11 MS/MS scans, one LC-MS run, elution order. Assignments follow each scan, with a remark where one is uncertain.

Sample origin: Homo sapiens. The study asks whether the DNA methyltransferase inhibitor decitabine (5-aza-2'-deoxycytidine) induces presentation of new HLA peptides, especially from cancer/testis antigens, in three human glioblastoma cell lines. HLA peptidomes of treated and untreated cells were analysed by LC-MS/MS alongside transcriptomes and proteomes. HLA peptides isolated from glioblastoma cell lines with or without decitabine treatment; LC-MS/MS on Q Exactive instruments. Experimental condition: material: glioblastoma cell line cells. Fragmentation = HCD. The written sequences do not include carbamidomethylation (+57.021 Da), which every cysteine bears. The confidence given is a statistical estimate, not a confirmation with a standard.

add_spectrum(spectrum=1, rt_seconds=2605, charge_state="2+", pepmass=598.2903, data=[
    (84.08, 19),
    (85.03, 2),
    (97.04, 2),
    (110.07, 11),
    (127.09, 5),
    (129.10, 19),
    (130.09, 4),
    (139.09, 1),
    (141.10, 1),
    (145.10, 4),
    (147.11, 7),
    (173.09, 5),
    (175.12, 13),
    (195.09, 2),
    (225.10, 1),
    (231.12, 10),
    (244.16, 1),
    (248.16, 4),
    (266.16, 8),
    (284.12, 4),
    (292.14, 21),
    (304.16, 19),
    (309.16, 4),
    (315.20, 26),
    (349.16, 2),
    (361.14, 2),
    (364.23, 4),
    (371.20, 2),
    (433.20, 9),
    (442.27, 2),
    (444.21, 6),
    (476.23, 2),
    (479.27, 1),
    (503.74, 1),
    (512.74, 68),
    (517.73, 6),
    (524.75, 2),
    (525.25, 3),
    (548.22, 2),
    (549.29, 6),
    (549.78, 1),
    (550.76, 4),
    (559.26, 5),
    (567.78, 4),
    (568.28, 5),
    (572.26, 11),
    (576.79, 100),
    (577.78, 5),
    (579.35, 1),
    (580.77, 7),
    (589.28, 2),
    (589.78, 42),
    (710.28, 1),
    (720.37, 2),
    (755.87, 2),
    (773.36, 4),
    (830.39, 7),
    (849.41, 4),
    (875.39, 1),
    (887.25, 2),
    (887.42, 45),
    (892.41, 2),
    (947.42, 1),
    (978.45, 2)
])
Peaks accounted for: 175.12 = y1 +R, 304.16 = y2 +E, 433.20 = y3 +E, 548.22 = y4 +D, 830.39 = y7 +GPK, 887.42 = y8 +G, 444.21 = y8++, 512.74 = y9++ +H, 309.16 = b2 +(+43.01)-KH, 503.74 = y9-H2O++, 292.14 = b2-NH3, 349.16 = b3-NH3, 875.39 = b8-NH3, 589.28 = prec-H2O++, 589.78 = prec-NH3++, 195.09 = int HG, 84.08 = imm K-NH3, 110.07 = imm H
First choice: (+43.01)-KHGGPKDEER [near certain]
Mass error: -6.8 ppm | Bonds covered: 7 of 9

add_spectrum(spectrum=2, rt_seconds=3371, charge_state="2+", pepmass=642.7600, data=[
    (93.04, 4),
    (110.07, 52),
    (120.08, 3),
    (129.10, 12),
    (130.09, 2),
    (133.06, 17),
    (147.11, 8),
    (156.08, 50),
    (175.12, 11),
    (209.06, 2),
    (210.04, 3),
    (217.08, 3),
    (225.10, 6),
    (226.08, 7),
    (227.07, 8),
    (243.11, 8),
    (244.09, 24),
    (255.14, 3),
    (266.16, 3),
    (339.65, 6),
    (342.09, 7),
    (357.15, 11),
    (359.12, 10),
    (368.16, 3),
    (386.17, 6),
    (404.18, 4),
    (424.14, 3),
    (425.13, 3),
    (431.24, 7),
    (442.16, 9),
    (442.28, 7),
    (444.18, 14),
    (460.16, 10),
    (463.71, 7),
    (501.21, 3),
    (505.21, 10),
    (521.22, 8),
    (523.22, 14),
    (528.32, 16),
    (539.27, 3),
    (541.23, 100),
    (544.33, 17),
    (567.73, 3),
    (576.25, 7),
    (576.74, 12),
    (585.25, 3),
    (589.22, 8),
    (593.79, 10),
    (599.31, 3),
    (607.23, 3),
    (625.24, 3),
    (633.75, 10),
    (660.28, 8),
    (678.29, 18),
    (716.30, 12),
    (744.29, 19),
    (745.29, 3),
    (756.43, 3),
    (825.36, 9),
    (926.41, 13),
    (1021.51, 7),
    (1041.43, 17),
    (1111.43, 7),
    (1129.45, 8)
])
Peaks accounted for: 156.08 = y1 +H, 243.11 = y2 +S, 357.15 = y4 +GG, 444.18 = y5 +S, 541.23 = y6 +P, 678.29 = y7 +H, 339.65 = y7++, 825.36 = y8 +F, 926.41 = y9 +T, 463.71 = y9++, 1041.43 = y10 +D, 521.22 = y10++, 585.25 = y11++ +Q, 244.09 = b2 +DQ, 359.12 = b3 +D, 460.16 = b4 +T, 607.23 = b5 +F, 744.29 = b6 +H, 1129.45 = b11, 225.10 = y2-H2O, 523.22 = y6-H2O, 660.28 = y7-H2O, 404.18 = y8-H2O++, 576.25 = y11-H2O++, 576.74 = y11-NH3++, 226.08 = b2-H2O, 227.07 = b2-NH3, 342.09 = b3-NH3, 442.16 = b4-H2O, 589.22 = b5-H2O, 1111.43 = b11-H2O, 716.30 = a6, 633.75 = prec-H2O++, 217.08 = int DT, 386.17 = int PSGGS, 501.21 = int DTFH, 110.07 = imm H, 120.08 = imm F
First choice: DQDTFHPSGGSH [very likely]
Mass error: -8.7 ppm | Bonds covered: 10 of 11

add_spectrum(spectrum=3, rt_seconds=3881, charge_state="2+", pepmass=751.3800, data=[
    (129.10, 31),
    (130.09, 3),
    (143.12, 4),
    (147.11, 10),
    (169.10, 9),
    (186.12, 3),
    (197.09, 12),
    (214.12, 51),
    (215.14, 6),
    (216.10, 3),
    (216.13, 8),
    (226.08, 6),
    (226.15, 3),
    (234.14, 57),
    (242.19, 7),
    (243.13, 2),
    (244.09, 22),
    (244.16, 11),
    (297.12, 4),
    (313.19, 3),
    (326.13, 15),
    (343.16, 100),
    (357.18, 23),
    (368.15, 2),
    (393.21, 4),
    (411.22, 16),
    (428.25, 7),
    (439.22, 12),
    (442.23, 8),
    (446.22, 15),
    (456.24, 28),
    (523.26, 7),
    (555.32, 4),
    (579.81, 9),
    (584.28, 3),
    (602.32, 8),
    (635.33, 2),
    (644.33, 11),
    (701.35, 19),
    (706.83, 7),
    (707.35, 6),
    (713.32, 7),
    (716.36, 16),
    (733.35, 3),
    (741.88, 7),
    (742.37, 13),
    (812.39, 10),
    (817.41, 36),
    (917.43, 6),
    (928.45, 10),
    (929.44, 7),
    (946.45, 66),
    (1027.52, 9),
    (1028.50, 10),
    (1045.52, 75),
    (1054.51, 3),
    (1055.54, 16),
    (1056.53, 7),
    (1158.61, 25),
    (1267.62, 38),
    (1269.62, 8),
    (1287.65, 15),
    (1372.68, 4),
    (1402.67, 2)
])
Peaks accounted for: 147.11 = y1 +K, 234.14 = y2 +S, 446.22 = y4 +PD, 602.32 = y5 +R, 716.36 = y6 +N, 817.41 = y7 +T, 946.45 = y8 +E, 1045.52 = y9 +V, 523.26 = y9++, 1158.61 = y10 +I, 579.81 = y10++, 1287.65 = y11 +E, 644.33 = y11++, 701.35 = y12++ +N, 214.12 = b2 +VN, 343.16 = b3 +E, 456.24 = b4 +I, 1055.54 = b9, 1267.62 = b11 +PD, 129.10 = y1-H2O, 130.09 = y1-NH3, 216.13 = y2-H2O, 928.45 = y8-H2O, 929.44 = y8-NH3, 1027.52 = y9-H2O, 1028.50 = y9-NH3, 635.33 = y11-H2O++, 197.09 = b2-NH3, 326.13 = b3-NH3, 439.22 = b4-NH3, 186.12 = a2, 428.25 = a4, 741.88 = prec-H2O++, 742.37 = prec-NH3++, 215.14 = int EI-CO, 216.10 = int TN, 226.08 = int NE-H2O, 243.13 = int EI, 244.09 = int NE, 357.18 = int NEI
First choice: VNEIVETNRPDSK with an M+1 precursor [very likely]
Bonds covered: 11 of 12

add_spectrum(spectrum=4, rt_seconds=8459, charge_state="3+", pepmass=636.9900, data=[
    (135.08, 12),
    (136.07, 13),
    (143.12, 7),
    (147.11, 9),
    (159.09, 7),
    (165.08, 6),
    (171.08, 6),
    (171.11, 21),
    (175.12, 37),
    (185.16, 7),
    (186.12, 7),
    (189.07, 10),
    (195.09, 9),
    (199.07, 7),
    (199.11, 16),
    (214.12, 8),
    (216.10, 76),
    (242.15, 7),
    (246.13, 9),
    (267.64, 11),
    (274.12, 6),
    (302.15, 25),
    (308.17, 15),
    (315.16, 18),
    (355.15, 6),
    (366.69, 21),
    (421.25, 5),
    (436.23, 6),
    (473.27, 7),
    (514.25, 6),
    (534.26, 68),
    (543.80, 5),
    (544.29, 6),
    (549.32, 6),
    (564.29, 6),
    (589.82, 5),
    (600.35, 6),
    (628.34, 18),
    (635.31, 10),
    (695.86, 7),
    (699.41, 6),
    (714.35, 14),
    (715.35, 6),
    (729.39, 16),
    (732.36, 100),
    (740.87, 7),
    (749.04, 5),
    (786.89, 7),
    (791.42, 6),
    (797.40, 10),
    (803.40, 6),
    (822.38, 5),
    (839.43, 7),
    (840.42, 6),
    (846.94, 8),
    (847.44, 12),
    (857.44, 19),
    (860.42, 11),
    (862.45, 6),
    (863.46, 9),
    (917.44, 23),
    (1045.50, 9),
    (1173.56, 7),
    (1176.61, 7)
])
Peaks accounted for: 175.12 = y1 +R, 534.26 = y4 +PFD, 267.64 = y4++, 635.31 = y5 +T, 732.36 = y6 +P, 366.69 = y6++, 803.40 = y7 +A, 860.42 = y8 +G, 917.44 = y9 +G, 1045.50 = y10 +Q, 1173.56 = y11 +Q, 740.87 = y14++ +GHL, 797.40 = y15++ +L, 846.94 = y16++ +V, 216.10 = b2 +TN, 315.16 = b3 +V, 863.46 = b8, 1176.61 = b12, 714.35 = y6-H2O, 514.25 = y10-H2O++, 199.07 = b2-NH3, 143.12 = int LG-CO, 171.11 = int LG, 186.12 = int NV-CO, 195.09 = int GH, 199.11 = int PT, 214.12 = int NV, 242.15 = int LQ, 308.17 = int LGH, 421.25 = int LGHL, 436.23 = int GHLQ, 847.44 = y16++ isotope
First choice: TNVLGHLQQGGAPTPFDR with an M+1 precursor [very likely]
Bonds covered: 12 of 17

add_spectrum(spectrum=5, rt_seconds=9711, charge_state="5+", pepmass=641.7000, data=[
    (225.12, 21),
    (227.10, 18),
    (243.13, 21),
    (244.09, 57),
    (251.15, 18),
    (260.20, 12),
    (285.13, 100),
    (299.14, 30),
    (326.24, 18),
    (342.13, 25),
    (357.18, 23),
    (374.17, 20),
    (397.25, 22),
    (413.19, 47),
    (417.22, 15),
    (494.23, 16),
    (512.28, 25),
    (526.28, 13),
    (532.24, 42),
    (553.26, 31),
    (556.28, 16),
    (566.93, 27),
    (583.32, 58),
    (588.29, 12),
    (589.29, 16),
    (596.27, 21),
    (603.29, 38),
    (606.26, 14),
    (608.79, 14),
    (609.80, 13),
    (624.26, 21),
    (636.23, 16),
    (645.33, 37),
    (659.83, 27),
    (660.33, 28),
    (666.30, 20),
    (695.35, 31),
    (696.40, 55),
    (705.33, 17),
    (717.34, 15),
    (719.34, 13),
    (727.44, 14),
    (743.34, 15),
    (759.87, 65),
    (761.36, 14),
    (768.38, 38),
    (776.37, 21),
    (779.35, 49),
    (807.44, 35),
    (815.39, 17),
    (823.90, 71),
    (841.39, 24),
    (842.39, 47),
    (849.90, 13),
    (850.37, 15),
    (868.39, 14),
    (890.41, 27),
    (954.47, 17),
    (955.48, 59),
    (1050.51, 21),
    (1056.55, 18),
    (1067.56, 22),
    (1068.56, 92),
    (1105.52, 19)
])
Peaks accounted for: 260.20 = y2 +IK, 397.25 = y3 +H, 512.28 = y4 +D, 583.32 = y5 +A, 696.40 = y6 +L, 1056.55 = y9 +TMQ, 608.79 = y10++ +C, 666.30 = y11++ +D, 779.35 = y13++ +PE, 705.33 = b5, 868.39 = b6 +Y, 603.29 = b9++ +SIH, 659.83 = b10++ +L, 695.35 = b11++ +A, 759.87 = b12++ +E, 823.90 = b13++ +Q, 807.44 = y7-NH3, 1050.51 = b8-H2O, 815.39 = b13-NH3++, 299.14 = a2, 342.13 = int PED, 660.33 = b10++ isotope
First choice: YYQHLYSIHLAEQPEDCTMQLADHIK with an M+1 precursor [very likely]
Bonds covered: 15 of 25

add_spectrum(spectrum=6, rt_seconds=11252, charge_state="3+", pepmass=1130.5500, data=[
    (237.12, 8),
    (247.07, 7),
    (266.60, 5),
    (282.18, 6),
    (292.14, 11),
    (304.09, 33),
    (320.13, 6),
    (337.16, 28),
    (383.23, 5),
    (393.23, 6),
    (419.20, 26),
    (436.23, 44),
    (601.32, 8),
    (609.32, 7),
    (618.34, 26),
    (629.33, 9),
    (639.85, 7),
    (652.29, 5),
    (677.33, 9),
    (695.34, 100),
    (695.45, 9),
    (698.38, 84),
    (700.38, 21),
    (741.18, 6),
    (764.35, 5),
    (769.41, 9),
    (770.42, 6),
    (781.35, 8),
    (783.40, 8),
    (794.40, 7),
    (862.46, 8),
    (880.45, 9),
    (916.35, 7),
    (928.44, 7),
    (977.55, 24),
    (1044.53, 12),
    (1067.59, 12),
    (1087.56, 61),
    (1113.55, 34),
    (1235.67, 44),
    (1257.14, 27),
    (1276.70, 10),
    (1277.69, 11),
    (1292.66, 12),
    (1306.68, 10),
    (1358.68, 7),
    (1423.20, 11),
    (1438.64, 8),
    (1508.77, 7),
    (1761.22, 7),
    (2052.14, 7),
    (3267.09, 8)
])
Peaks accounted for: 698.38 = y7, 769.41 = y8 +A, 1067.59 = y11 +GIQ, 1235.67 = y13 +PA, 618.34 = y13++, 1257.14 = y27++, 1292.66 = y28++ +A, 247.07 = b2 +DM, 304.09 = b3 +G, 880.45 = y9-NH3, 916.35 = b9-NH3
First choice: DMGLQEMAGQLQAATHQGSGAAPAGIQAPPQSAAK with an M+1 precursor [toss-up]

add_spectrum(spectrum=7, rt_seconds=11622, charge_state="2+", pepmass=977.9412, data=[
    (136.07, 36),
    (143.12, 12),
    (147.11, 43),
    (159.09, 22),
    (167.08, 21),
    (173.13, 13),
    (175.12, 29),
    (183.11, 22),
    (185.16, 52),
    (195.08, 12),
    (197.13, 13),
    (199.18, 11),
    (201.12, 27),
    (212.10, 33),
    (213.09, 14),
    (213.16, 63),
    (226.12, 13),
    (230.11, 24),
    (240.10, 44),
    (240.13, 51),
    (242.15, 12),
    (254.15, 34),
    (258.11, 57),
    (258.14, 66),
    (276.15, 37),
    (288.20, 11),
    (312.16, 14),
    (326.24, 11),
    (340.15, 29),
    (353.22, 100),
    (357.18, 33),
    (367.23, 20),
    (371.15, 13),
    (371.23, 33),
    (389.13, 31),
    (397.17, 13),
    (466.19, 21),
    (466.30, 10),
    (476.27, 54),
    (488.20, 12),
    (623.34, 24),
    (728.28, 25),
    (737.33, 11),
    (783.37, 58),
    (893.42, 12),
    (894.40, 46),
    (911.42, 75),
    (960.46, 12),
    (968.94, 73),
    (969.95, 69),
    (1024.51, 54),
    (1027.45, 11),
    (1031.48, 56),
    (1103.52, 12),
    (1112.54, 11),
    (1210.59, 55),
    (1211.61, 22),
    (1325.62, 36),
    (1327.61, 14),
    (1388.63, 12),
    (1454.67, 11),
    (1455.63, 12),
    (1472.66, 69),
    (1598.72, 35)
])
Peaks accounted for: 147.11 = y1 +K, 276.15 = y2 +E, 476.27 = y4 +SI, 623.34 = y5 +F, 783.37 = y6 +C, 911.42 = y7 +Q, 1024.51 = y8 +I, 1210.59 = y9 +W, 1325.62 = y10 +D, 1454.67 = y11 +E, 1598.72 = y13 +GS, 258.11 = b2 +QE, 357.18 = b3 +V, 258.14 = y2-H2O, 371.23 = y3-H2O, 893.42 = y7-H2O, 894.40 = y7-NH3, 240.10 = b2-H2O, 340.15 = b3-NH3, 397.17 = b4-NH3, 230.11 = a2, 968.94 = prec-H2O++, 173.13 = int SI-CO, 183.11 = int SI-H2O, 201.12 = int SI, 242.15 = int IQ, 389.13 = int GSED, 159.09 = imm W
First choice: QEVGSEDWIQCFSIEK [near certain]
Mass error: -5.1 ppm | Bonds covered: 12 of 15

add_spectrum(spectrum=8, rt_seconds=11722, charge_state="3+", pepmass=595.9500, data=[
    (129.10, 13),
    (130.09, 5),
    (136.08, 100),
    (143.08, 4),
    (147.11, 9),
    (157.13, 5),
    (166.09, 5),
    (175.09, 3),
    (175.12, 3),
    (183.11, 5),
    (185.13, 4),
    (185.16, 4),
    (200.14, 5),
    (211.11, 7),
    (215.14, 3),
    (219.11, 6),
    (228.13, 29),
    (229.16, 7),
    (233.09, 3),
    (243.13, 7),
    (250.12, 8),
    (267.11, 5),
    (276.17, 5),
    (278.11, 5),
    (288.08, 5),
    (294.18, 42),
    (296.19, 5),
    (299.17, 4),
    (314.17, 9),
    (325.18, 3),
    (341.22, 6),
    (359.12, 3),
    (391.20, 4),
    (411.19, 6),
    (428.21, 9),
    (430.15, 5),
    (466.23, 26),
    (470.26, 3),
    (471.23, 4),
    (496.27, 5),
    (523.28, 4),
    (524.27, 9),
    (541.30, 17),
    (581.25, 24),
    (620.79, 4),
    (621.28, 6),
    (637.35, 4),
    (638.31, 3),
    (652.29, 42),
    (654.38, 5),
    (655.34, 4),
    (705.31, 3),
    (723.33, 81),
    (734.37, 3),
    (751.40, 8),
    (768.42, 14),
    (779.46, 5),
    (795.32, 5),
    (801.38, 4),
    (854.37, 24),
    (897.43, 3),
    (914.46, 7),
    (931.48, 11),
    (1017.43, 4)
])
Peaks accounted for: 147.11 = y1 +K, 294.18 = y2 +F, 466.23 = y4 +GD, 581.25 = y5 +D, 652.29 = y6 +A, 723.33 = y7 +A, 854.37 = y8 +M, 1017.43 = y9 +Y, 228.13 = b2 +LN, 341.22 = b3 +L, 470.26 = b4 +E, 541.30 = b5 +A, 654.38 = b6 +I, 768.42 = b7 +N, 931.48 = b8 +Y, 129.10 = y1-H2O, 130.09 = y1-NH3, 276.17 = y2-H2O, 391.20 = y3-H2O, 705.31 = y7-H2O, 211.11 = b2-NH3, 523.28 = b5-H2O, 524.27 = b5-NH3, 637.35 = b6-NH3, 751.40 = b7-NH3, 914.46 = b8-NH3, 200.14 = a2, 143.08 = int AA, 157.13 = int AI-CO, 185.13 = int AI, 215.14 = int LE-CO, 243.13 = int LE, 250.12 = int NY-CO, 278.11 = int NY, 288.08 = int DGD, 299.17 = int AIN, 314.17 = int LEA, 359.12 = int ADGD, 428.21 = int NLEA, 136.08 = imm Y
First choice: LNLEAINYMAADGDFK with an M+1 precursor [very likely]
Bonds covered: 13 of 15

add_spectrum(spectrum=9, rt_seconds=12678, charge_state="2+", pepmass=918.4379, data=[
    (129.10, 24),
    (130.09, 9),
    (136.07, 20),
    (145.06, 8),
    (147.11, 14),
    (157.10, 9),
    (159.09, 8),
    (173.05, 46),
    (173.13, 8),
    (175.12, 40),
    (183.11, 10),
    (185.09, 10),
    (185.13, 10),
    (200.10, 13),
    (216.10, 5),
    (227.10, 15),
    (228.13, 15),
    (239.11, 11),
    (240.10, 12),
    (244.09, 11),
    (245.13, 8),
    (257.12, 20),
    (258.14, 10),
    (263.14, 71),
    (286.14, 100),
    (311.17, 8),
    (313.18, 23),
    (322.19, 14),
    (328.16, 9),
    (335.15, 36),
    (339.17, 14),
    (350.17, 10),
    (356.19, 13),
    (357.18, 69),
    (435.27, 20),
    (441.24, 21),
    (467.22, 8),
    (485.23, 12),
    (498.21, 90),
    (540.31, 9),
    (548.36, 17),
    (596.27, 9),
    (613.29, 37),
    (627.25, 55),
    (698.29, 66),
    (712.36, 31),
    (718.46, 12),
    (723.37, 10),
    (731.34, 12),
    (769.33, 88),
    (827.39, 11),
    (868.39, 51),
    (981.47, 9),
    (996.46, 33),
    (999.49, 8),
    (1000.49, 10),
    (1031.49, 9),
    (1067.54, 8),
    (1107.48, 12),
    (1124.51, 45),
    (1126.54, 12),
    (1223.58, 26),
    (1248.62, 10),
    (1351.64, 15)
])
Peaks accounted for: 175.12 = y1 +R, 335.15 = y2 +C, 498.21 = y3 +Y, 627.25 = y4 +E, 698.29 = y5 +A, 769.33 = y6 +A, 868.39 = y7 +V, 996.46 = y8 +Q, 1124.51 = y9 +Q, 1223.58 = y10 +V, 1351.64 = y11 +Q, 173.05 = b1 +(+43.01)-E, 286.14 = b2 +L, 357.18 = b3 +A, 485.23 = b4 +Q, 613.29 = b5 +Q, 712.36 = b6 +V, 1067.54 = b9 +QQV, 1107.48 = y9-NH3, 339.17 = b3-H2O, 467.22 = b4-H2O, 596.27 = b5-NH3, 145.06 = a1, 258.14 = a2, 185.13 = int LA, 200.10 = int AQ, 228.13 = int QV, 257.12 = int QQ, 313.18 = int LAQ, 328.16 = int AQQ, 356.19 = int QQV, 441.24 = int LAQQ, 136.07 = imm Y
First choice: (+43.01)-ELAQQVQQVAAEYCR [near certain]
Mass error: -1.1 ppm | Bonds covered: 14 of 14

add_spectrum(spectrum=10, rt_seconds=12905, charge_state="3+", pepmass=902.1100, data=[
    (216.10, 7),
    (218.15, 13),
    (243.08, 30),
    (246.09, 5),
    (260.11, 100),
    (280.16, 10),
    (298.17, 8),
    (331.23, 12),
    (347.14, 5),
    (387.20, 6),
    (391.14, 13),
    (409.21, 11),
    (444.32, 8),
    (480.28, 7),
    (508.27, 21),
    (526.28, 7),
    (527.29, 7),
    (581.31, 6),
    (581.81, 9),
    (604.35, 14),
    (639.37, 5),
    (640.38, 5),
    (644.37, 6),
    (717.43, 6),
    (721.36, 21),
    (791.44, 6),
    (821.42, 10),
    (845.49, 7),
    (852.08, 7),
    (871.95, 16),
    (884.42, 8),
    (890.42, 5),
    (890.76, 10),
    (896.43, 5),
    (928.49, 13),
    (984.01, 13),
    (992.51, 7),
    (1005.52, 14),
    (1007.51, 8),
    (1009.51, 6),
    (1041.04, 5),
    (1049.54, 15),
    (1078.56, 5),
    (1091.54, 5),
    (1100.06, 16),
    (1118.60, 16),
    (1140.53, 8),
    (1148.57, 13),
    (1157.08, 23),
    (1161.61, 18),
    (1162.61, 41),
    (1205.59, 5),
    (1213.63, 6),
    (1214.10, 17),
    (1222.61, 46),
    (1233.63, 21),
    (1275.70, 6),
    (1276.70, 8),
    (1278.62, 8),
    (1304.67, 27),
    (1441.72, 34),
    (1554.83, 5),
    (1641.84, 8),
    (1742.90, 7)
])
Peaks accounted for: 218.15 = y2 +AK, 331.23 = y3 +L, 444.32 = y4 +L, 604.35 = y5 +C, 717.43 = y6 +L, 845.49 = y7 +Q, 1005.52 = y8 +C, 1118.60 = y9 +L, 1233.63 = y10 +D, 1304.67 = y11 +A, 1441.72 = y12 +H, 721.36 = y12++, 1641.84 = y14 +SI, 821.42 = y14++, 1742.90 = y15 +T, 871.95 = y15++, 928.49 = y16++ +L, 992.51 = y17++ +Q, 1049.54 = y18++ +N, 1100.06 = y19++ +T, 1157.08 = y20++ +N, 1222.61 = y21++ +M, 260.11 = b2 +MQ, 391.14 = b3 +M, 984.01 = y17-NH3++, 1091.54 = y19-NH3++, 1148.57 = y20-NH3++, 1214.10 = y21-NH3++, 243.08 = b2-NH3, 216.10 = int NT, 246.09 = int MN, 347.14 = int MNT, 387.20 = int LCL
First choice: MQMNTNQLTSIHADLCQLCLLAK with an M+1 precursor [very likely]
Bonds covered: 19 of 22

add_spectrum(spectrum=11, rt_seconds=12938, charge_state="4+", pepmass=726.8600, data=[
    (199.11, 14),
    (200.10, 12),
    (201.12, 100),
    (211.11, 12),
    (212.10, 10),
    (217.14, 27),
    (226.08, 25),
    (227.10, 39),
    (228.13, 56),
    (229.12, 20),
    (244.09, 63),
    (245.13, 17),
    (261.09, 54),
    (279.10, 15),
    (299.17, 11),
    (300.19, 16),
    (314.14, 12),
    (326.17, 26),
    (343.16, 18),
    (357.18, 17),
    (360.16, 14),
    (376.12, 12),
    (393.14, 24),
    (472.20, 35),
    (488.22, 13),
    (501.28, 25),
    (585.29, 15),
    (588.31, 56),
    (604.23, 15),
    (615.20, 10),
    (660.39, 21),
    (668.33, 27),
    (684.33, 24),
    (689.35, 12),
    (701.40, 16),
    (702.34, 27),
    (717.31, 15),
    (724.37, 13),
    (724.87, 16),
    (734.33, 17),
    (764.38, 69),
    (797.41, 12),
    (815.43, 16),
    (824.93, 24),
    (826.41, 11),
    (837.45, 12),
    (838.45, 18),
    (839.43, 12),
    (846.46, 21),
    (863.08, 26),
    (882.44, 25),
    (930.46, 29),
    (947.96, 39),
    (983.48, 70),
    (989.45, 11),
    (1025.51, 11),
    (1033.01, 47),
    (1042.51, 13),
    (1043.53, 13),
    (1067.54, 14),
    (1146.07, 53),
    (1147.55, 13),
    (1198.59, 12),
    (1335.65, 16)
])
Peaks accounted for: 501.28 = y4, 588.31 = y5 +S, 701.40 = y6 +I, 838.45 = y7 +H, 1067.54 = y9 +TQ, 1198.59 = y10 +M, 1335.65 = y11 +H, 668.33 = y11++, 724.87 = y12++ +I, 824.93 = y14++ +SI, 882.44 = y15++ +D, 947.96 = y16++ +M, 983.48 = y17++ +A, 1033.01 = y18++ +V, 1146.07 = y20++ +PE, 764.38 = y20+++, 201.12 = b2 +SL, 300.19 = b3 +V, 199.11 = int PT, 200.10 = int QA, 211.11 = int EV-H2O, 227.10 = int PE, 228.13 = int VQ, 229.12 = int EV, 299.17 = int VQA, 326.17 = int PEV
First choice: SLVQAN(+0.98)PEVAMDSIIHMTQHISPTQR [toss-up] / SLVQ(+0.98)ANPEVAMDSIIHMTQHISPTQR [long shot] / SLVQANPEVAMDSIIHMTQHISPTQR with an M+1 precursor [long shot]